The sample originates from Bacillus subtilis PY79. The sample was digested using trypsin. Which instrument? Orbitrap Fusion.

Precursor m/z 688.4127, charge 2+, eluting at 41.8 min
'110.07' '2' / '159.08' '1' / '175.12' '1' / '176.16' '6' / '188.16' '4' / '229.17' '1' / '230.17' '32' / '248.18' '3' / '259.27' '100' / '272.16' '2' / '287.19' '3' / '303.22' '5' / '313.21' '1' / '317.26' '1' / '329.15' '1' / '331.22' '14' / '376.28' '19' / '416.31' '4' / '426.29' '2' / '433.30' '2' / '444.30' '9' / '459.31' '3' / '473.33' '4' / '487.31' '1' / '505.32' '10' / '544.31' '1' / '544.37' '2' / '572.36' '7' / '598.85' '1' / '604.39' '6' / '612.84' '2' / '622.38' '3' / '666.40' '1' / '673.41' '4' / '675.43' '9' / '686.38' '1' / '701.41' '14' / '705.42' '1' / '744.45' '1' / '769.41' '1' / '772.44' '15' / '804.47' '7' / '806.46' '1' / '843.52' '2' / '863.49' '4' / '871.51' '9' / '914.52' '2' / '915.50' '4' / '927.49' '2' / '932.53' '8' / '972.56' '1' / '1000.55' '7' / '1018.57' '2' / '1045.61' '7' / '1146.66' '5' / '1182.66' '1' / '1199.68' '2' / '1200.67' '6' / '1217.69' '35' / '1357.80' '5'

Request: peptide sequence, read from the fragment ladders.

Precursor m/z 688.4127 at 2+ works out to 1374.811 Da neutral mass.

Beginning at water plus a proton (19.018), read the y ions from the C-terminus:
y1 376.28: +357.26 = K(+229.16)
y2 505.32: +129.04 = E
y3 604.39: +99.07 = V
y4 675.43: +71.04 = A
y5 804.47: +129.04 = E
y6 932.53: +128.06 = Q
y7 1045.61: +113.08 = L/I
Between the last y ion and the whole peptide (MH+): 330.21 = T with the terminal +229.16

In the b series, reading runs from the N-terminus and begins at a proton (1.007):
b1 331.22: +330.21 = T with the terminal +229.16
b2 444.30: +113.08 = L/I
b3 572.36: +128.06 = Q
b4 701.41: +129.05 = E
b5 772.44: +71.03 = A
b6 871.51: +99.07 = V
b7 1000.55: +129.04 = E
From the final b ion to the full peptide (MH+, water subtracted): 357.26 = K(+229.16)

The matched sequence, [+229.1629]-TIQEAVEK[+229.1629], has a theoretical mass of 1374.812 Da. The masses do not tell L from I, so that choice is not read from the ladders.

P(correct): 99%
Annotation: tag ion 230.17; a1 303.22; internal QEA 329.15; b1 331.22; y1 376.28; a2 416.31; b2-H2O 426.29; b2 444.30; y2-H2O 487.31; y2 505.32; a3 544.37; b3 572.36; y3 604.39; a4 673.41; y4 675.43; b4 701.41; a5 744.45; b5 772.44; y5 804.47; a6 843.52; b6 871.51; y6-H2O 914.52; y6-NH3 915.50; y6 932.53; a7 972.56; b7 1000.55; y7 1045.61